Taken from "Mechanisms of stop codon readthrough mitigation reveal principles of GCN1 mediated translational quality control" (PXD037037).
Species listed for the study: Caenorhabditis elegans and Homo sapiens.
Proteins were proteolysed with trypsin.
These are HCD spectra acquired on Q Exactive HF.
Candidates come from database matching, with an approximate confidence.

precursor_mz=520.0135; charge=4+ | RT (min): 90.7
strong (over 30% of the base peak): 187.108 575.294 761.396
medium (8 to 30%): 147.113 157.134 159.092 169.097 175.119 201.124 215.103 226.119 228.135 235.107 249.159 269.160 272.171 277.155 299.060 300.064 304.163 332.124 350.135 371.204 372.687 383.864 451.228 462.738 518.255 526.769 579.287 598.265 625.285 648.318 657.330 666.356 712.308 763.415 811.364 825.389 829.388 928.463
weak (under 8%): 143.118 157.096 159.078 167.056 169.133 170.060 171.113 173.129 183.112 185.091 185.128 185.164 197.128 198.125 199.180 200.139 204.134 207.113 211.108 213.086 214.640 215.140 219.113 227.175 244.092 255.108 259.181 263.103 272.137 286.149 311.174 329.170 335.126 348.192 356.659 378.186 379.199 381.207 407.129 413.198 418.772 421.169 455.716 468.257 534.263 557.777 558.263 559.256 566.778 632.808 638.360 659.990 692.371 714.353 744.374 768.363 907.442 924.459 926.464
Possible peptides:
1. VDRPPTFDPQYGFERPR	very high
Elemental formula: C94H137N27O27; Calculated monoisotopic mass: 2076.0177 Da; Precursor mass error: +3.4 ppm; Bonds covered: 13 of 16; Protein: NADH dehydrogenase [ubiquinone] 1 beta subcomplex subunit 7 (ndub-7, P90789); Organism: Caenorhabditis elegans
Ions assigned: y9++ 575.29 | a2+ 187.11 | b2+ 215.10 | y1+ 175.12 | b14++ 825.39 | y7++ 462.74 | b4-NH3++ 226.12 | y8++ 526.77 | y8-NH3++ 518.26 | b6+ 666.36 | b3+ 371.20 | int. FD-CO 235.11 | y2+ 272.17 | y9+++ 383.86 | b4-NH3+ 451.23 | y9-NH3++ 566.78 | y16+++ 659.99 | y6-NH3+ 744.37 | b4+ 468.26 | y7-NH3+ 907.44 | int. ER 286.15 | y7+ 924.46 | int. DP-CO 185.09 | y6++ 381.21 | int. DR 272.14 | y3++ 214.64 | y10++ 632.81 | int. FD 263.10 | a6+ 638.36 | int. DP 213.09